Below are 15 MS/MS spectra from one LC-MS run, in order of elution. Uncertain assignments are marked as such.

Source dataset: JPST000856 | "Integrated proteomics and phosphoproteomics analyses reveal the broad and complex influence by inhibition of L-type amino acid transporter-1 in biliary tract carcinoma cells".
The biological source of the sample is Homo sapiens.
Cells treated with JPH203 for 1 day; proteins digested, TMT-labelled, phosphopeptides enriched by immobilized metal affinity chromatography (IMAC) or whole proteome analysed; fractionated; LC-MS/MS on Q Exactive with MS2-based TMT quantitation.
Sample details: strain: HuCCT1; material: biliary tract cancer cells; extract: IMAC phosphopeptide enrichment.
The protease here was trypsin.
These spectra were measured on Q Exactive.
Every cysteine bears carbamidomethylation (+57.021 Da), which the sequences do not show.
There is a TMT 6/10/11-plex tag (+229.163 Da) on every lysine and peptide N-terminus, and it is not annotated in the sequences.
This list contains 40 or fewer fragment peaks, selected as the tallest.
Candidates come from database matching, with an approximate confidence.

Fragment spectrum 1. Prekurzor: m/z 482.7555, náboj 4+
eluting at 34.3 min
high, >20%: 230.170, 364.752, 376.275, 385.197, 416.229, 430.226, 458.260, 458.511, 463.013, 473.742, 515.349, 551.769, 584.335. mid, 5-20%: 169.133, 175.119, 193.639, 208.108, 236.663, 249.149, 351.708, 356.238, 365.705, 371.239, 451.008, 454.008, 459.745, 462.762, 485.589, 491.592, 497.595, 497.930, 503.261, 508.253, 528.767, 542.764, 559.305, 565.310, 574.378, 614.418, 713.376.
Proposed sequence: RNTEESS[Phospho]SPVRK - low; else RNTEESSS[Phospho]PVRK - very low; else RNTEES[Phospho]SSPVRK - very low
The doubt is over which residue is modified.
Assignments (first sequence): {"376.275": "y(1) +K", "364.752": "y(4)^2+ +PVR", "193.639": "b(1)^2+ +R", "365.705": "b(4)^2+ +NTE", "430.226": "b(5)^2+ +E", "473.742": "b(6)^2+ +S", "515.349": "y(2)-17", "614.418": "y(3)-17", "356.238": "y(4)-17^2+", "584.335": "b(3)-17", "713.376": "b(4)-17", "508.253": "b(7)-98^2+", "551.769": "b(8)-98^2+", "458.260": "p-98^4+", "230.170": "cleaved tag", "458.511": "p-98^4+ 13C"}

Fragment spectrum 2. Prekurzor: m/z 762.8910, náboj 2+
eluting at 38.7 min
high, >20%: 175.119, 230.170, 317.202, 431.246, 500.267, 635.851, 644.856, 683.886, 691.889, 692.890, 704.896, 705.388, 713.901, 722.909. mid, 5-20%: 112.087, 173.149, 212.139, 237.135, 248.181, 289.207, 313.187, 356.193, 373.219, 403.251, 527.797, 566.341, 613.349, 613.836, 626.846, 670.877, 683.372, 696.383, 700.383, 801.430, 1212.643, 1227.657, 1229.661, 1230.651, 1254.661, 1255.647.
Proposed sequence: SNS[Phospho]LSTPRPTR - low; else SNSLST[Phospho]PRPTR - very low; else SNSLS[Phospho]TPRPTR - very low
The doubt is over which residue is modified.
Assignments (first sequence): {"175.119": "y(1) +R", "373.219": "y(3) +PT", "317.202": "b(1) +S", "431.246": "b(2) +N", "356.193": "y(3)-17", "500.267": "b(3)-98", "613.349": "b(4)-98", "700.383": "b(5)-98", "801.430": "b(6)-98", "527.797": "b(8)-98^2+", "626.846": "b(10)-98^2+", "289.207": "a(1)", "403.251": "a(2)", "713.901": "p-98^2+", "112.087": "immonium R-17", "230.170": "cleaved tag"}

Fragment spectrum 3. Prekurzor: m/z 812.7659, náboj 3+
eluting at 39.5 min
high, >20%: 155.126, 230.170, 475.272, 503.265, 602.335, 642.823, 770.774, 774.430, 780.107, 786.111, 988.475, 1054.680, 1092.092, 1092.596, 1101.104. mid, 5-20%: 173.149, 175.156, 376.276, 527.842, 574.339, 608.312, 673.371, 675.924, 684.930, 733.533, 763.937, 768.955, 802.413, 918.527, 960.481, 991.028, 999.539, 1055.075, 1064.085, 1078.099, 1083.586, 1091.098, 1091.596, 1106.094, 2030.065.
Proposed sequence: SGEVAEGEARS[Phospho]PSHKK - very high
Formula: C92[13C]12H174N26[15N]3O35P
Theoretical neutral mass: 2435.2778 Da
Stretches of unproven order: S1-E3, G7-E8, A9-R10, P12-H14
Assignments: {"376.276": "y(1) +K", "733.533": "y(2) +K", "1054.680": "y(5) +PSH", "527.842": "y(5)^2+", "503.265": "b(3) +SGE", "602.335": "b(4) +V", "673.371": "b(5) +A", "802.413": "b(6) +E", "988.475": "b(8) +GE", "608.312": "b(10)^2+ +AR", "675.924": "y(8)-98^2+", "768.955": "y(10)-98^2+", "918.527": "y(13)-98^2+", "642.823": "b(11)-98^2+", "475.272": "a(3)", "574.339": "a(4)", "960.481": "a(8)", "780.107": "p-98^3+", "230.170": "cleaved tag"}

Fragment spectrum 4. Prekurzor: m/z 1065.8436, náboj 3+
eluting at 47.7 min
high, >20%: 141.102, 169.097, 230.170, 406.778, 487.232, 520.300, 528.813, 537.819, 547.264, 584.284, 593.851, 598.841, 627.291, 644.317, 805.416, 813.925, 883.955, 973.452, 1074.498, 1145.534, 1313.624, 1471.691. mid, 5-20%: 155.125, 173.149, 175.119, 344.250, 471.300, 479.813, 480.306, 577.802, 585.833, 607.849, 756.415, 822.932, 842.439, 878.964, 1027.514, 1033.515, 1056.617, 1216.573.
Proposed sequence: RKS[Phospho]EDGTPAEDGTPAATGGSQPPSMGR - very high
Formula: C122[13C]8H214N37[15N]2O50PS
Theoretical neutral mass: 3194.5069 Da
Stretches of unproven order: R1-D5, G6-D11, G12-T13, G18-Q21, P23-G26
Assignments: {"175.119": "y(1) +R", "547.264": "y(5)", "644.317": "y(6) +P", "973.452": "y(10)", "487.232": "y(10)^2+", "1074.498": "y(11) +T", "1145.534": "y(12) +A", "1216.573": "y(13) +A", "1313.624": "y(14) +P", "1471.691": "y(16) +GT", "577.802": "b(5)^2+", "627.291": "y(6)-17", "406.778": "b(3)-98^2+", "471.300": "b(4)-98^2+", "1056.617": "b(5)-98", "528.813": "b(5)-98^2+", "607.849": "b(7)-98^2+", "756.415": "b(10)-98^2+", "813.925": "b(11)-98^2+", "842.439": "b(12)-98^2+", "141.102": "internal PA-28", "169.097": "internal PA", "230.170": "cleaved tag"}

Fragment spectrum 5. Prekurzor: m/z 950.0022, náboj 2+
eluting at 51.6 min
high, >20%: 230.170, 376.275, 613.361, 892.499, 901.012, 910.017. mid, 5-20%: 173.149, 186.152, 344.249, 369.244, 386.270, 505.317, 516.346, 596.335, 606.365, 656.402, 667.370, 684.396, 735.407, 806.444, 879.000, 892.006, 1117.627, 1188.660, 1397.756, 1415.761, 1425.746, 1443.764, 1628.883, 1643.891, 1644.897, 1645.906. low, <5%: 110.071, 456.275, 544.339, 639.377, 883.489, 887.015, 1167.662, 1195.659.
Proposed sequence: RSAS[Phospho]APTLAETEK - very high
Formula: C72[13C]8H138N19[15N]2O29P
Theoretical neutral mass: 1897.9916 Da
Stretches of unproven order: S2-A3, P6-L8
Assignments: {"376.275": "y(1) +K", "505.317": "y(2) +E", "606.365": "y(3) +T", "735.407": "y(4) +E", "806.444": "y(5) +A", "1117.627": "y(8) +PTL", "1188.660": "y(9) +A", "386.270": "b(1) +R", "544.339": "b(3) +SA", "1415.761": "y(12)-98", "456.275": "b(2)-17", "613.361": "b(4)-98", "684.396": "b(5)-98", "1195.659": "b(10)-98", "1425.746": "b(12)-98", "516.346": "a(3)", "901.012": "p-98^2+", "230.170": "cleaved tag"}

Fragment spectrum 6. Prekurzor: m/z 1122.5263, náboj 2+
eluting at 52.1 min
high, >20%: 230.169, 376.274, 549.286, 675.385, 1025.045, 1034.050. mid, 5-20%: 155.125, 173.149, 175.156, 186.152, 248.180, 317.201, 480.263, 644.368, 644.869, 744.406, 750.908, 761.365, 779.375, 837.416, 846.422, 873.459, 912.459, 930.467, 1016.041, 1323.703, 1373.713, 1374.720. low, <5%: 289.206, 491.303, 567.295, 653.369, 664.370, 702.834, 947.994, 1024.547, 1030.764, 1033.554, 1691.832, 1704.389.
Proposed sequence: SYS[Phospho]PDGKES[Phospho]PSDK - very high
Formula: C82[13C]12H151N18[15N]3O37P2
Theoretical neutral mass: 2243.0369 Da
Stretches of unproven order: S3-S9, P10-S11
Assignments: {"376.274": "y(1) +K", "491.303": "y(2) +D", "675.385": "y(4) +PS", "317.201": "b(1) +S", "480.263": "b(2) +Y", "744.406": "y(5)-98", "644.368": "y(8)-98^2+", "549.286": "b(3)-98", "761.365": "b(5)-98", "289.206": "a(1)", "230.169": "cleaved tag", "644.869": "y(8)-98^2+ 13C"}

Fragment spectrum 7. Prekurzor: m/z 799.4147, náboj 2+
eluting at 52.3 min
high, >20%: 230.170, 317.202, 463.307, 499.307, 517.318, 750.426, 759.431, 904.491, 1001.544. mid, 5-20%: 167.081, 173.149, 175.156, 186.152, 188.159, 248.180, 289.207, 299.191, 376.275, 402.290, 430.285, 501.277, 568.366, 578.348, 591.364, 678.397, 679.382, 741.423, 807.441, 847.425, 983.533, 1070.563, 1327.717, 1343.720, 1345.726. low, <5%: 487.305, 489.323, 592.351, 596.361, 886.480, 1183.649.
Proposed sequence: SGLEPASS[Phospho]PSK - low; else SGLEPAS[Phospho]SPSK - very low; else SLGEPAS[Phospho]SPSK - very low
Assignments (first sequence): {"376.275": "y(1) +K", "463.307": "y(2) +S", "317.202": "b(1) +S", "487.305": "b(3) +GL", "1183.649": "y(10)-98", "289.207": "a(1)", "750.426": "p-98^2+", "230.170": "cleaved tag"}

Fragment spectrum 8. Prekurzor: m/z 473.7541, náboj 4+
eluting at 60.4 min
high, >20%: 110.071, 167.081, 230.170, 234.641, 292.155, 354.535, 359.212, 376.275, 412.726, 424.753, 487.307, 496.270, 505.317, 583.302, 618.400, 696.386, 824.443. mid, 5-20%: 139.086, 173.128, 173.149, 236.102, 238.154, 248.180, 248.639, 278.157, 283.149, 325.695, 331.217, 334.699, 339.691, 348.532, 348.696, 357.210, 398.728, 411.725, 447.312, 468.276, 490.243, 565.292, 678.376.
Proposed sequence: EHSLQVS[Phospho]PSLEK - high; else EHSLQVSPS[Phospho]LEK - very low
The doubt is over which residue is modified.
Formula: C74[13C]8H137N18[15N]2O28P
Theoretical neutral mass: 1890.9858 Da
Stretches of unproven order: V6-S9
Assignments (first sequence): {"376.275": "y(1) +K", "505.317": "y(2) +E", "618.400": "y(3) +L", "359.212": "b(1) +E", "496.270": "b(2) +H", "248.639": "b(2)^2+", "583.302": "b(3) +S", "292.155": "b(3)^2+", "696.386": "b(4) +L", "348.696": "b(4)^2+", "824.443": "b(5) +Q", "412.726": "b(5)^2+", "487.307": "y(2)-18", "565.292": "b(3)-18", "283.149": "b(3)-18^2+", "678.376": "b(4)-18", "339.691": "b(4)-18^2+", "331.217": "a(1)", "468.276": "a(2)", "110.071": "immonium H", "230.170": "cleaved tag"}

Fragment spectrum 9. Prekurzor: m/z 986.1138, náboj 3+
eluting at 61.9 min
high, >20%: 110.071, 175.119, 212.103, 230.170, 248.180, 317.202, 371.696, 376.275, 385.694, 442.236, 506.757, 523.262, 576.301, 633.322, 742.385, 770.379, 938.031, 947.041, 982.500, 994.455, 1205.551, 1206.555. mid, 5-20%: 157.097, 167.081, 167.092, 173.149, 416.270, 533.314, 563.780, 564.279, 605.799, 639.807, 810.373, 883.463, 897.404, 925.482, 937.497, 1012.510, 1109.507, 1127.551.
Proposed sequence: SVCGHLENTSVGNS[Phospho]PNPSSAENSFR - moderate; else SVCGHLENTS[Phospho]VGNSPNPSSAENSFR - very low; else SVCGHLENT[Phospho]SVGNSPNPSSAENSFR - very low
The doubt is over which residue is modified.
Assignments (first sequence): {"175.119": "y(1) +R", "523.262": "y(4) +NSF", "810.373": "y(7) +SAE", "897.404": "y(8) +S", "994.455": "y(9) +P", "1205.551": "y(11) +PN", "317.202": "b(1) +S", "416.270": "b(2) +V", "576.301": "b(3) +C", "633.322": "b(4) +G", "770.379": "b(5) +H", "385.694": "b(5)^2+", "883.463": "b(6) +L", "442.236": "b(6)^2+", "1012.510": "b(7) +E", "506.757": "b(7)^2+", "563.780": "b(8)^2+ +N", "742.385": "a(5)", "157.097": "internal VG", "212.103": "internal PN", "110.071": "immonium H", "230.170": "cleaved tag", "564.279": "b(8)^2+ 13C", "1206.555": "y(11) 13C"}

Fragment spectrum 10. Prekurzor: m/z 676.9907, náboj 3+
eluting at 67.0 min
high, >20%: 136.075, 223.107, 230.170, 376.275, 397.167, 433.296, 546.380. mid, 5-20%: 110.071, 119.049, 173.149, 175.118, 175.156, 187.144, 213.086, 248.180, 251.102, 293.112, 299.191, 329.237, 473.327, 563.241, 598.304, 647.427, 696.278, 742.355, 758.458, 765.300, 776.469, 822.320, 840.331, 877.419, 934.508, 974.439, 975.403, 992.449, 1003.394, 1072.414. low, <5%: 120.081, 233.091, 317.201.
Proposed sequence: S[Phospho]PSDSGYSYETIGK - high
Formula: C80[13C]8H136N17[15N]2O33P
Theoretical neutral mass: 2027.9495 Da
Stretches of unproven order: P2-D4, S5-G6, S8-Y9
Assignments: {"376.275": "y(1) +K", "433.296": "y(2) +G", "546.380": "y(3) +I", "647.427": "y(4) +T", "776.469": "y(5) +E", "397.167": "b(1) +S[Phospho]", "696.278": "b(4) +PSD", "840.331": "b(6) +SG", "1003.394": "b(7) +Y", "758.458": "y(5)-18", "563.241": "b(3)-18", "598.304": "b(4)-98", "765.300": "b(5)-18", "742.355": "b(6)-98", "822.320": "b(6)-18", "992.449": "b(8)-98", "1072.414": "b(8)-18", "975.403": "a(7)", "223.107": "internal YS-28", "233.091": "internal YS-18", "251.102": "internal YS", "293.112": "internal YE", "136.075": "immonium Y", "230.170": "cleaved tag"}

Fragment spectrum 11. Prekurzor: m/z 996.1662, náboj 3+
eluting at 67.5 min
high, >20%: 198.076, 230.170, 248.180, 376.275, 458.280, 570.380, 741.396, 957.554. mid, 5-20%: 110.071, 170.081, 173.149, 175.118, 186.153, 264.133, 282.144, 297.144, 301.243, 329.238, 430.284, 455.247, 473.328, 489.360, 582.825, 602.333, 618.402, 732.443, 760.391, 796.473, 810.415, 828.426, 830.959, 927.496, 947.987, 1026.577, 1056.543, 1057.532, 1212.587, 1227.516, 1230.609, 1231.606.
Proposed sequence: VEPADSVESSPPSITHS[Phospho]PQNELK - high
Formula: C120[13C]8H207N30[15N]2O47P
Theoretical neutral mass: 2985.4738 Da
Stretches of unproven order: P3-D5, P11-S17, P18-Q19
Assignments: {"376.275": "y(1) +K", "489.360": "y(2) +L", "618.402": "y(3) +E", "732.443": "y(4) +N", "957.554": "y(6) +PQ", "329.238": "b(1) +V", "458.280": "b(2) +E", "741.396": "b(5) +PAD", "828.426": "b(6) +S", "927.496": "b(7) +V", "1056.543": "b(8) +E", "1230.609": "b(10) +SS", "1026.577": "y(7)-98", "810.415": "b(6)-18", "1212.587": "b(10)-18", "301.243": "a(1)", "430.284": "a(2)", "264.133": "internal SPP-18", "282.144": "internal SPP", "110.071": "immonium H", "230.170": "cleaved tag", "1231.606": "b(10) 13C"}

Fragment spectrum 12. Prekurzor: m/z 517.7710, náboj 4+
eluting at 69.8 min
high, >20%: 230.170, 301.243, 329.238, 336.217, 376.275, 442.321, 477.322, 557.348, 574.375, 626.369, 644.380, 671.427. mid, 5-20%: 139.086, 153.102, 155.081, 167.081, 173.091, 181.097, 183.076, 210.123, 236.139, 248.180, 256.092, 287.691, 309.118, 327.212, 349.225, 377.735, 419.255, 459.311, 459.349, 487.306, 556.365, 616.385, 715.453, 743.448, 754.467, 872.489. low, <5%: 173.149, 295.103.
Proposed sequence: VLDSVEAGDTT[Phospho]PPTK - very high
Formula: C81[13C]8H149N18[15N]2O33P
Theoretical neutral mass: 2067.0543 Da
Stretches of unproven order: A7-T11
Assignments: {"376.275": "y(1) +K", "477.322": "y(2) +T", "574.375": "y(3) +P", "287.691": "y(3)^2+", "671.427": "y(4) +P", "336.217": "y(4)^2+", "329.238": "b(1) +V", "442.321": "b(2) +L", "557.348": "b(3) +D", "644.380": "b(4) +S", "743.448": "b(5) +V", "872.489": "b(6) +E", "459.311": "y(2)-18", "556.365": "y(3)-18", "327.212": "y(4)-18^2+", "754.467": "y(5)-98", "377.735": "y(5)-98^2+", "626.369": "b(4)-18", "301.243": "a(1)", "616.385": "a(4)", "715.453": "a(5)", "230.170": "cleaved tag"}

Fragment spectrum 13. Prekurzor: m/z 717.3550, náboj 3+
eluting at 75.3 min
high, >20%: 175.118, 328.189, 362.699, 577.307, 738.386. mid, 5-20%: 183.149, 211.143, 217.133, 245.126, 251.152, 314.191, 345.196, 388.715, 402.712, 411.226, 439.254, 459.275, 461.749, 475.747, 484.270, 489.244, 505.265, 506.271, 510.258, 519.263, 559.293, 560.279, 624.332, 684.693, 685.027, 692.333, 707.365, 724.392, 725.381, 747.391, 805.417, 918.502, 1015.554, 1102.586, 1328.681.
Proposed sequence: DRPGS[Phospho]PESPLLDAPFSR - very high
Formula: C88[13C]4H146N24[15N]O32P
Theoretical neutral mass: 2149.0408 Da
Stretches of unproven order: P3-G4, P6-E7, P14-S16
Assignments: {"175.118": "y(1) +R", "506.271": "y(4) +PFS", "577.307": "y(5) +A", "692.333": "y(6) +D", "805.417": "y(7) +L", "918.502": "y(8) +L", "1015.554": "y(9) +P", "1102.586": "y(10) +S", "1328.681": "y(12) +PE", "345.196": "b(1) +D", "251.152": "b(2)^2+ +R", "328.189": "b(4)^2+ +PG", "245.126": "y(2)-17", "489.244": "y(4)-17", "559.293": "y(5)-18", "560.279": "y(5)-17", "484.270": "b(2)-17", "724.392": "b(5)-98", "362.699": "b(5)-98^2+", "411.226": "b(6)-98^2+", "475.747": "b(7)-98^2+", "519.263": "b(8)-98^2+", "624.332": "b(10)-98^2+", "738.386": "b(12)-98^2+", "684.693": "p-98^3+", "183.149": "internal PL-28", "211.143": "internal PL", "439.254": "internal PLLD", "685.027": "p-98^3+ 13C"}

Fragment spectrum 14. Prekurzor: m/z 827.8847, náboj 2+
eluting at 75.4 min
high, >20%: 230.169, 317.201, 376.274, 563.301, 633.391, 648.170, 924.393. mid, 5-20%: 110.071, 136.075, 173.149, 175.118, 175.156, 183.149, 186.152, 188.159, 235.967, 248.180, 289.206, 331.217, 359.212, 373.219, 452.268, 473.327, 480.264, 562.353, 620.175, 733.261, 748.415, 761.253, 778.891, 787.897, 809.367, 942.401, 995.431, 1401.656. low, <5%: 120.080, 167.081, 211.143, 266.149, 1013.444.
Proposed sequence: SYT[Phospho]MDDAWK - very high
Formula: C65[13C]8H110N13[15N]2O24PS
Theoretical neutral mass: 1653.7516 Da
Stretches of unproven order: T3-D5
Assignments: {"376.274": "y(1) +K", "562.353": "y(2) +W", "633.391": "y(3) +A", "748.415": "y(4) +D", "317.201": "b(1) +S", "480.264": "b(2) +Y", "563.301": "b(3)-98", "809.367": "b(5)-98", "924.393": "b(6)-98", "995.431": "b(7)-98", "289.206": "a(1)", "452.268": "a(2)", "778.891": "p-98^2+", "136.075": "immonium Y", "230.169": "cleaved tag"}

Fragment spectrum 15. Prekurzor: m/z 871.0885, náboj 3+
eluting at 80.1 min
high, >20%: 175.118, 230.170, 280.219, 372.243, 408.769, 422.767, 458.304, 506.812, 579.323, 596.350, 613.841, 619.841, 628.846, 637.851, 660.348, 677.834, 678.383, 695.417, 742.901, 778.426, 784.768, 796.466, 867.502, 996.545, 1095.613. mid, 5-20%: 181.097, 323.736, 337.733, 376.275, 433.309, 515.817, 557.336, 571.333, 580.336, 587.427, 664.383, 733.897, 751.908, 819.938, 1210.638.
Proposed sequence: KSS[Phospho]TVSEDVEAT[Phospho]VPM[Oxidation]LQR - moderate; else KSST[Phospho]VSEDVEAT[Phospho]VPM[Oxidation]LQR - very low; else KS[Phospho]STVSEDVEAT[Phospho]VPM[Oxidation]LQR - very low
The doubt is over which residue is modified.
Assignments (first sequence): {"175.118": "y(1) +R", "660.348": "y(5)", "587.427": "b(1) +K", "337.733": "b(2)^2+ +S", "596.350": "y(5)-64", "695.417": "y(6)-64", "372.243": "b(3)-98^2+", "422.767": "b(4)-98^2+", "515.817": "b(6)-98^2+", "580.336": "b(7)-98^2+", "637.851": "b(8)-98^2+", "677.834": "b(8)-18^2+", "751.908": "b(10)-98^2+", "230.170": "cleaved tag"}